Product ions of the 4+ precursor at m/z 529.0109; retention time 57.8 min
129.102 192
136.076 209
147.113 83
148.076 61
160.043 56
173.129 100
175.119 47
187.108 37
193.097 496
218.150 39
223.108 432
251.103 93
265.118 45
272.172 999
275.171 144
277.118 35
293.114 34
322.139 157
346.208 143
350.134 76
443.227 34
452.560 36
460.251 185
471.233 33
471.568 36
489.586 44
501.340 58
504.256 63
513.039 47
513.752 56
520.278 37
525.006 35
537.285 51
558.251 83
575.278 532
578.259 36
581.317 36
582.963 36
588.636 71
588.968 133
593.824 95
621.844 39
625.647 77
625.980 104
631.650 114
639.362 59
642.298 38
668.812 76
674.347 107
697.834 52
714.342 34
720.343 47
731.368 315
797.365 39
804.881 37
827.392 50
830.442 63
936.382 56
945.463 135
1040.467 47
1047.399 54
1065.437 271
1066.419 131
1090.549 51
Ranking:
#1 [+57.0215]-YENGKYDIKDVGVDNAGAK (prob. 0.50)
#2 YE[+57.0215]NGKYDIKDVGVDNAGAK (prob. 0.15)
#3 YENGK[+57.0215]YDIKDVGVDNAGAK (prob. 0.15)
#4 YENGKYD[+57.0215]IKDVGVDNAGAK (prob. 0.05)
#5 none of these (prob. 0.15)
Localization is not certain.
Organism: Escherichia coli
Fragment ions for the first candidate: 129.102 -> y1-H2O, 136.076 -> imm. Y, 147.113 -> y1, 193.097 -> a1, 218.150 -> y2, 275.171 -> y3, 322.139 -> a2, 346.208 -> y4, 350.134 -> b2, 443.227 -> y5-NH3, 460.251 -> y5, 520.278 -> int KYDI, 537.285 -> y11++, 558.251 -> y6-NH3, 575.278 -> y6, 588.636 -> y17+++, 588.968 -> y17+++ 13C, 593.824 -> y12++, 631.650 -> y18+++, 642.298 -> b10++, 674.347 -> y7, 714.342 -> y8-NH3, 720.343 -> b12++, 731.368 -> y8, 827.392 -> b14++, 830.442 -> y9, 945.463 -> y10, 1040.467 -> b8

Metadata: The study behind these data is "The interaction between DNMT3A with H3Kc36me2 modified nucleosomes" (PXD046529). Sample source (organism): Homo sapiens. Recorded for this sample: material: recombinant DNMT3A1 (1-427) in complex with H3Kc36me2 nucleosomes; treatment: EDC/sulfo-NHS cross-linking; extract: gel bands above DNMT3A1 1-427, tryptic digest. Digest: trypsin. These spectra were measured on Orbitrap Fusion Lumos.